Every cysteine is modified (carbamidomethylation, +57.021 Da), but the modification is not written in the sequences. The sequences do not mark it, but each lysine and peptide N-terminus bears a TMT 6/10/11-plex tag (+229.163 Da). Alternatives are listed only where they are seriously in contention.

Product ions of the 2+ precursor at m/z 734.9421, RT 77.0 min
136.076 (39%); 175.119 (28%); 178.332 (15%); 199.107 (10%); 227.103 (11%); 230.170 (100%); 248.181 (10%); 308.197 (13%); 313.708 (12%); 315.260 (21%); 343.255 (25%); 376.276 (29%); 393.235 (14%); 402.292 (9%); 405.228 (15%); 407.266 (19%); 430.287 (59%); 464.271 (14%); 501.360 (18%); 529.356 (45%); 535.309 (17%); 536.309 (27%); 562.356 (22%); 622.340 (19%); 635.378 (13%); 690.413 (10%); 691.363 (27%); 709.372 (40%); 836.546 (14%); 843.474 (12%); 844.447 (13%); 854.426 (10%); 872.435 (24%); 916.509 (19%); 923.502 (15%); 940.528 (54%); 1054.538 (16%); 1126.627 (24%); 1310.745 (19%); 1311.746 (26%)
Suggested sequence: LSVPPLVEVMR
Confidence: 0.99
Also possible: none in contention
Elemental formula: C64[13C]4H118N15[15N]O17S | Monoisotopic mass: 1467.8686 Da | Mass error: +0.7 ppm | Share of listed intensity explained: 55% | Cleavages seen: 7 of 10 | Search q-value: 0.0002 | Protein: Basal cell adhesion molecule (BCAM, P50895) | Taxon: Homo sapiens | Precursor neutral mass: 1467.870 Da | Order taken from the database: P5-L6, V7-E8, V9-M10
Assignments:
175.119: y1
230.170: whole tag
308.197: internal-PPL
315.260: a1
343.255: b1
402.292: a2
405.228: y3
407.266: internal-VPPL
430.287: b2
501.360: a3
529.356: b3
536.309: internal-PPLVE
635.378: internal-PPLVEV
836.546: b6
843.474: y7
923.502: y8-NH3
940.528: y8
1126.627: y10

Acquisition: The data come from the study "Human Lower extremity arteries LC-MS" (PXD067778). Sample organism: Homo sapiens. Recorded for this sample: material: lower extremity artery. Peptides were generated by digestion with trypsin. Fragmentation was carried out by HCD, with TripleTOF 5600 as the instrument.